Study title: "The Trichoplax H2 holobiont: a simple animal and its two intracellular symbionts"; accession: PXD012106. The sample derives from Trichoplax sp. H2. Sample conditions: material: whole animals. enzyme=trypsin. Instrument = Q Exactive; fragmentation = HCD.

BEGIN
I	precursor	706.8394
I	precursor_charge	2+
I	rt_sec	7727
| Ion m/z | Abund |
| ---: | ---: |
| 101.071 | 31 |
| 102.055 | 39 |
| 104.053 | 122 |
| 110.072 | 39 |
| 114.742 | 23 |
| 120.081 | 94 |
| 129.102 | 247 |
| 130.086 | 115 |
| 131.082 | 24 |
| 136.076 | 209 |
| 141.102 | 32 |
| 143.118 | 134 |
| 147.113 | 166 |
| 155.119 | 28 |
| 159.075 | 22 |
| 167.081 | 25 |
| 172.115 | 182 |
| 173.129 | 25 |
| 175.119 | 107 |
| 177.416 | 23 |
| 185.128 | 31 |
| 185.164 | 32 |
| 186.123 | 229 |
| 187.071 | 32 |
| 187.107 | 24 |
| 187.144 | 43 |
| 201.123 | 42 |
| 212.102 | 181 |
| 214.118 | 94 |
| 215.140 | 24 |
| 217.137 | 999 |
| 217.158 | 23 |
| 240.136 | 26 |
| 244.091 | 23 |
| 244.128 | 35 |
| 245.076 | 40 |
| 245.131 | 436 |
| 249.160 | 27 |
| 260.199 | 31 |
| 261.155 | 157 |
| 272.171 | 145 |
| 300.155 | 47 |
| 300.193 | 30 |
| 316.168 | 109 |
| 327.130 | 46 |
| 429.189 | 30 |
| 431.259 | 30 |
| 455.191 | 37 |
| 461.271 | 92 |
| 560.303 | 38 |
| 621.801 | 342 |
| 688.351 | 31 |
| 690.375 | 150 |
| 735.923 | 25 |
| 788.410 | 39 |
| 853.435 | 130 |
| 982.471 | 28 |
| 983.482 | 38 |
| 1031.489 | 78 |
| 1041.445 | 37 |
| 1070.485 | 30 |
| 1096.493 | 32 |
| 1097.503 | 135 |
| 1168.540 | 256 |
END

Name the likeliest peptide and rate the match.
{"MLADEYGTASNIK": "99%"}

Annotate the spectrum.
  147.113 y1
  260.199 y2
  461.271 y4
  690.375 y7
  853.435 y8
  982.471 y9
  1097.503 y10
  1168.540 y11
  245.131 b2
  316.168 b3
  129.102 y1-H2O
  130.086 y1-NH3
  217.137 a2
  131.082 internal GT-CO
  159.075 internal GT
  185.128 internal LA
  187.071 internal AD
  245.076 internal DE
  300.155 internal LAD
  102.055 immonium E
  104.053 immonium M
  136.076 immonium Y

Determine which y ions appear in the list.
y1, y2, y4, y7, y8, y9, y10 and y11.